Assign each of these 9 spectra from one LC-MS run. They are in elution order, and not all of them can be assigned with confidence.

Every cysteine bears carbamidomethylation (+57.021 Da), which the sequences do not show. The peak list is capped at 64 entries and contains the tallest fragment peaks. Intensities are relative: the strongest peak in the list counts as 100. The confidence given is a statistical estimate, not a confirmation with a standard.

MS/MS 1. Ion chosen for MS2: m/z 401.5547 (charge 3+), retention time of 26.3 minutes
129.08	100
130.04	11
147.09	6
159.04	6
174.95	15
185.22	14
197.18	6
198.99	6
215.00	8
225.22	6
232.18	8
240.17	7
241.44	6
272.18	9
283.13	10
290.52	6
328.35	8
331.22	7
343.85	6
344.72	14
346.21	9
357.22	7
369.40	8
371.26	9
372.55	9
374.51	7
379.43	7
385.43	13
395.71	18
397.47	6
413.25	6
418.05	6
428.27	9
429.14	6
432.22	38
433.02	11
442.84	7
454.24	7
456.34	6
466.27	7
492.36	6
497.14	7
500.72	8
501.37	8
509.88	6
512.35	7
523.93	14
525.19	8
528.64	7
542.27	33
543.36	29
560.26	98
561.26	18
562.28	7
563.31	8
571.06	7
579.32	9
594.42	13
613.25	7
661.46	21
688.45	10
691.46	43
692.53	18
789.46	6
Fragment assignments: -
Peptide: none found

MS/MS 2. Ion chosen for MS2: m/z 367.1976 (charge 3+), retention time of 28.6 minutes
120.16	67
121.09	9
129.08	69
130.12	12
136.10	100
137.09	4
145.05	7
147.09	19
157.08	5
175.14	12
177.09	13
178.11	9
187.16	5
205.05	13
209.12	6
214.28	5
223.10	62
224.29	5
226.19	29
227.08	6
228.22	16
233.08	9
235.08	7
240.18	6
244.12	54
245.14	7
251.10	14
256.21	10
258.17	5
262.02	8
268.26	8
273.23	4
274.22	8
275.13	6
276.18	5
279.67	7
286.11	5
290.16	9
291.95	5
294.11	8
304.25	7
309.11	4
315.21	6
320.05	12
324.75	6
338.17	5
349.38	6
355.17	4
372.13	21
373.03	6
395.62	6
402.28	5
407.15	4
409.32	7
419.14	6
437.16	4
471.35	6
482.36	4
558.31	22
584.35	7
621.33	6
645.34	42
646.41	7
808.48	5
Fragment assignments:
  120.16 imm. F
  129.08 y1-H2O
  136.10 imm. Y
  147.09 y1
  177.09 a2
  205.05 b2
  226.19 y2-H2O
  228.22 b4²⁺
  244.12 y2
  279.67 y5²⁺
  355.17 y3-NH3
  372.13 y3
  373.03 y3 13C
  437.16 b4-H2O
  471.35 y4
  558.31 y5
  645.34 y6
  646.41 y6 13C
  808.48 y7
Peptide: FGSYSSVKPK
Certainty: 99%

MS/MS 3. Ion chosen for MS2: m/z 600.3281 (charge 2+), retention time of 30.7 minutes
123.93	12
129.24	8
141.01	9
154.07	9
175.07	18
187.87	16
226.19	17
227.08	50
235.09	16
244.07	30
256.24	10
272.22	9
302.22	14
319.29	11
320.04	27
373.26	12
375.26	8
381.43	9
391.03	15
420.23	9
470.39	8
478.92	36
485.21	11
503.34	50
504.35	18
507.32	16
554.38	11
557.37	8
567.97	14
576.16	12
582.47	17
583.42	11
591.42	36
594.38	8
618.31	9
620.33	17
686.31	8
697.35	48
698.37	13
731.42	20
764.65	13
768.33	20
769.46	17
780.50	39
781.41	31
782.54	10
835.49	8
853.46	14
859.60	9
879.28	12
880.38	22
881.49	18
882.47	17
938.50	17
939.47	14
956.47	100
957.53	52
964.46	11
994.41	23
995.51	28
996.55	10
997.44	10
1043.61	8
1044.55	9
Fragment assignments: -
Peptide: no reliable match

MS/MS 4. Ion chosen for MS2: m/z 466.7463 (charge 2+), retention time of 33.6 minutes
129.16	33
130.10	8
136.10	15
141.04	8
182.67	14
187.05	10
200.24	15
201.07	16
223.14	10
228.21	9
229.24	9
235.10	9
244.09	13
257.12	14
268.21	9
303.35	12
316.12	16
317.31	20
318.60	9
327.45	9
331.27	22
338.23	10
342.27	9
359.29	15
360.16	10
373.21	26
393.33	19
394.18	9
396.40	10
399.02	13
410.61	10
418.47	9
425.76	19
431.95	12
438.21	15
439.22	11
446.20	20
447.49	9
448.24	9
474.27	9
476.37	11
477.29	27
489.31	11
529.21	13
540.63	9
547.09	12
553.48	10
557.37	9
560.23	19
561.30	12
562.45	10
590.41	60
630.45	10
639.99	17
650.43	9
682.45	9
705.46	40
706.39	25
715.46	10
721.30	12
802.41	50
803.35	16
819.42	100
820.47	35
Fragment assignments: -
Peptide: none found

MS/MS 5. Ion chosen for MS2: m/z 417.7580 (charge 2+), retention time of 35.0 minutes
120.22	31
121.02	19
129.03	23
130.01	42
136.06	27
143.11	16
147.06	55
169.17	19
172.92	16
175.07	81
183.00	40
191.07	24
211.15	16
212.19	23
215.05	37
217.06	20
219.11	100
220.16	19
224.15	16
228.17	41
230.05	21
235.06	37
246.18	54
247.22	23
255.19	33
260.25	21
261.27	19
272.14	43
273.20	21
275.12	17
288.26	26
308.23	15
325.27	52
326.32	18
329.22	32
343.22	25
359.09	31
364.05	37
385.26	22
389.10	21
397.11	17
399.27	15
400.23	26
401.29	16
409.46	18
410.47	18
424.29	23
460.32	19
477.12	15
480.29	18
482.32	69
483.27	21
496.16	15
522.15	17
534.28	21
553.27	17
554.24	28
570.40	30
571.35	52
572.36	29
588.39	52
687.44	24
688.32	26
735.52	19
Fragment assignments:
  129.03 y1-H2O
  147.06 y1
  219.11 a2
  228.17 y2-H2O
  246.18 y2
  359.09 y3
  460.32 y4
  588.39 y5
  687.44 y6
  688.32 b6
Peptide: FVQTIVK
Certainty: 95%

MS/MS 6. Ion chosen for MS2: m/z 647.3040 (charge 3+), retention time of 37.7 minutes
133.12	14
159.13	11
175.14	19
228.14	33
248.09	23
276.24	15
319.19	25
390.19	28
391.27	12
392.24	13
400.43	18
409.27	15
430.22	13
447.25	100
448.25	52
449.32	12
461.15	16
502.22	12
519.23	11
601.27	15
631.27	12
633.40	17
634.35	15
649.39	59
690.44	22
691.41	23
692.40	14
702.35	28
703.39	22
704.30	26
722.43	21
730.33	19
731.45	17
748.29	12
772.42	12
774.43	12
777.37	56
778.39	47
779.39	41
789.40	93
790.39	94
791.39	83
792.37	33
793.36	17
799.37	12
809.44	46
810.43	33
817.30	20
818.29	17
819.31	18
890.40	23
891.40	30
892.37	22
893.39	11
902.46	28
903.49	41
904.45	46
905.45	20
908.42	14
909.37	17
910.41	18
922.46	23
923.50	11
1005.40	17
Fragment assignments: -
Peptide: unidentified

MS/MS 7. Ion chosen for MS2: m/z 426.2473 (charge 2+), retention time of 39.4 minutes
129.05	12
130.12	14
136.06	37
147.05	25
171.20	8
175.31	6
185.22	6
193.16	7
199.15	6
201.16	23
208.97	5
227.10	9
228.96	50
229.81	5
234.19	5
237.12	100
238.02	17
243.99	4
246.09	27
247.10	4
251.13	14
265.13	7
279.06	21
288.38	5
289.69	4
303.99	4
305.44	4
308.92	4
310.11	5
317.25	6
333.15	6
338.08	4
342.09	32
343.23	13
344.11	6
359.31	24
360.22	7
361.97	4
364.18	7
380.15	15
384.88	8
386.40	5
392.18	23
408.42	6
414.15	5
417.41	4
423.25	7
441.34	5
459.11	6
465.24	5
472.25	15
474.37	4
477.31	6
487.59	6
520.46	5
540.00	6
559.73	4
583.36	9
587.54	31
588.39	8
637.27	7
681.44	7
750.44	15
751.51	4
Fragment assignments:
  129.05 y1-H2O
  130.12 y1-NH3
  136.06 imm. Y
  147.05 y1
  237.12 a2
  246.09 y2
  265.13 b2
  359.31 y3
  360.22 y3 13C
  380.15 b3
  472.25 y4
  587.54 y5
  750.44 y6
  751.51 y6 13C
Peptide: TYDILVK
Certainty: 90%

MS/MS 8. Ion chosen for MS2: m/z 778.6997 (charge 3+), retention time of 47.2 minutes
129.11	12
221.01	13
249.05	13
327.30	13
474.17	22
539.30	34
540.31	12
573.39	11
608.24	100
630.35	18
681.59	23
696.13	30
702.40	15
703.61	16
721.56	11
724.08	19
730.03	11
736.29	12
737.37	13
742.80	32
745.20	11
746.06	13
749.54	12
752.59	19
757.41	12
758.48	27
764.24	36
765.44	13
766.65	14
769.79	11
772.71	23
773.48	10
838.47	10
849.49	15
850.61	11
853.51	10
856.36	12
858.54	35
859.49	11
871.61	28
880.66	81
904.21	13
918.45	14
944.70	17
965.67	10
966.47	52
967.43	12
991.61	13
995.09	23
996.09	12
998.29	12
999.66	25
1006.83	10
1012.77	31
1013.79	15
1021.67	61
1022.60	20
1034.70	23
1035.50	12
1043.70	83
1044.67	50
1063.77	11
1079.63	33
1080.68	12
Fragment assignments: -
Peptide: unidentified

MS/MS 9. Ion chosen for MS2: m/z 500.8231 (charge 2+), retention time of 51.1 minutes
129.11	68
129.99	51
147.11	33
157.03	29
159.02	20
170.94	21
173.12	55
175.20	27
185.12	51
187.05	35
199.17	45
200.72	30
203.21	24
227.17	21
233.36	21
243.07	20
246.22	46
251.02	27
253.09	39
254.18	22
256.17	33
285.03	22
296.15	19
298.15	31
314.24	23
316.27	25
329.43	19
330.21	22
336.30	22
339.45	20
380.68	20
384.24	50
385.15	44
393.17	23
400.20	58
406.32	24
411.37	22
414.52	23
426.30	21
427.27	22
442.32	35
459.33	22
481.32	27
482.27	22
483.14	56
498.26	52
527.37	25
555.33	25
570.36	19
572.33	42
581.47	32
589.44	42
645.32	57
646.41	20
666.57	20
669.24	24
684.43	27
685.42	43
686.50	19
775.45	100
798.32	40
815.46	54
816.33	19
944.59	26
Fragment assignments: -
Peptide: unassigned

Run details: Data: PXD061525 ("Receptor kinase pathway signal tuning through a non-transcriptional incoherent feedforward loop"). Taxon: Arabidopsis thaliana. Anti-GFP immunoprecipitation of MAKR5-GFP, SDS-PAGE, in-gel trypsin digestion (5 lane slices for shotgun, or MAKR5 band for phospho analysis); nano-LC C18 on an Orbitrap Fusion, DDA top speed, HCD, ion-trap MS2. Sample conditions: treatment: CLE45 peptide; material: roots; dose: 20 nM; time: 3 h treatment; extract: anti-GFP immunoprecipitate, gel lane 15-250 kDa. The protein sample was treated with trypsin for digestion. The peptides were measured on Orbitrap Fusion. Low-resolution MS/MS; allow 0.5 m/z on fragment masses.